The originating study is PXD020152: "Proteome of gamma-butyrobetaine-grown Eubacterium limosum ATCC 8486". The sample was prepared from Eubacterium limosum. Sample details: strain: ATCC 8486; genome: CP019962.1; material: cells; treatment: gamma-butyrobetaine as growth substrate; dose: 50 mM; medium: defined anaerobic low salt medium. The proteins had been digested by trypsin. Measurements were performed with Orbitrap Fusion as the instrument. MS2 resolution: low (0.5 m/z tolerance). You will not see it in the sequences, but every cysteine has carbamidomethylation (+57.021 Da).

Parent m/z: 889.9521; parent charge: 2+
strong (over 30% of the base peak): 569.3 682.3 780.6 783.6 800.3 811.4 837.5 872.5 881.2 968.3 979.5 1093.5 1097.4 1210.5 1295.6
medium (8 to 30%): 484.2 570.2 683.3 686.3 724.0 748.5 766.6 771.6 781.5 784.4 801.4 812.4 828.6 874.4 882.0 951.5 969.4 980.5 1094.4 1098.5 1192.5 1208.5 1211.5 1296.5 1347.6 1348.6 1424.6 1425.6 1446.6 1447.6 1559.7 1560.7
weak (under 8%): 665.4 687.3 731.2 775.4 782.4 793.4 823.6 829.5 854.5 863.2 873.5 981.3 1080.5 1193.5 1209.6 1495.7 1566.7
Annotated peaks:
y(5): 569.3
y(6) +I: 682.3
y(7) +E: 811.4
y(9) +PA: 979.5
y(10) +N: 1093.5
y(11) +D: 1208.5
y(12) +S: 1295.6
y(13) +E: 1424.6
y(14) +A: 1495.7
y(14)^2: 748.5
y(15) +A: 1566.7
y(15)^2: 783.6
b(5): 484.2
b(7) +SD: 686.3
b(8) +N: 800.3
b(10) +PA: 968.3
b(11) +E: 1097.4
b(12) +I: 1210.5
b(13) +H: 1347.6
b(14) +V: 1446.6
b(14)^2: 724.0
b(15) +L: 1559.7
b(15)^2: 780.6
b(16)^2 +N: 837.5
y(7)-18: 793.4
b(11)-17: 1080.5
b(12)-18: 1192.5
p-18^2: 881.2
y(5) M+1: 570.2
y(6) M+1: 683.3
b(7) M+1: 687.3
b(8) M+1: 801.4
y(7) M+1: 812.4
b(10) M+1: 969.4
y(9) M+1: 980.5
y(10) M+1: 1094.4
b(11) M+1: 1098.5
y(11) M+1: 1209.6
b(12) M+1: 1211.5
y(12) M+1: 1296.5
b(13) M+1: 1348.6
y(13) M+1: 1425.6
b(14) M+1: 1447.6
b(15) M+1: 1560.7
Best hit: LVAAESDNPAEIHVLNS
Chance of being right: 99%
Alternative assignments: none in contention
Formula: C76H123N21O28
Calculated monoisotopic mass: 1777.8846 Da
Precursor error: +2.8 ppm
Explained intensity: 85%
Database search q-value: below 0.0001
Organism: Eubacterium limosum